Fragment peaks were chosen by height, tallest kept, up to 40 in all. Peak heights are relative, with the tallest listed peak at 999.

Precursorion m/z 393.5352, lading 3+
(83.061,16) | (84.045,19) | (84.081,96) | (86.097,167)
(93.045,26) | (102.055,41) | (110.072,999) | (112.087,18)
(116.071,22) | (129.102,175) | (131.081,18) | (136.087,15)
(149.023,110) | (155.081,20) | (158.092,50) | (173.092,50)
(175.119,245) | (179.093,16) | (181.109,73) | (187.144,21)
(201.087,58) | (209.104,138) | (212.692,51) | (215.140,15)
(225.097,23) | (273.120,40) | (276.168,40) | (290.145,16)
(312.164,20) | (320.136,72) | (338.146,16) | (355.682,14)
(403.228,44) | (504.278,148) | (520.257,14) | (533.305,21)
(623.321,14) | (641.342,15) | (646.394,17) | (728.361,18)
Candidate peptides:
  HAELSHTLDR (very strong, 99%)
Modified residues: none
Chemical formula: C49H79N17O17
Error: -0.2 ppm
Bond coverage: 8 of 9
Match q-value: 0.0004
Measured neutral mass: 1177.584 Da
Stretches of unproven order: H1-A2
Peak assignments: 84.045 = imm(E-H2O), 86.097 = imm(L/I), 102.055 = imm(E), 110.072 = imm(H), 112.087 = imm(R-NH3), 158.092 = y1-NH3, 173.092 = int AE-CO, 175.119 = y1, 181.109 = a2, 187.144 = int TL-CO, 201.087 = int AE, 209.104 = b2, 215.140 = int TL, 225.097 = int SH, 273.120 = y2-NH3, 290.145 = y2, 312.164 = y5-H2O(2+), 320.136 = b3-H2O, 338.146 = b3, 355.682 = y6-H2O(2+), 403.228 = y3, 504.278 = y4, 520.257 = b5-H2O, 623.321 = y5-H2O, 641.342 = y5, 728.361 = y6

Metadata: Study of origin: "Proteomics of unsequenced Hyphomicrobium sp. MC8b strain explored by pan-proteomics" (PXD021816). The sample material stems from Hyphomicrobium sp. MC8b. Recorded for this sample: strain: MC8b; material: cells; medium: mineral minimal medium; time: exponential phase; genome: PRJEB40967. Enzyme: trypsin. Recorded on Q Exactive HF.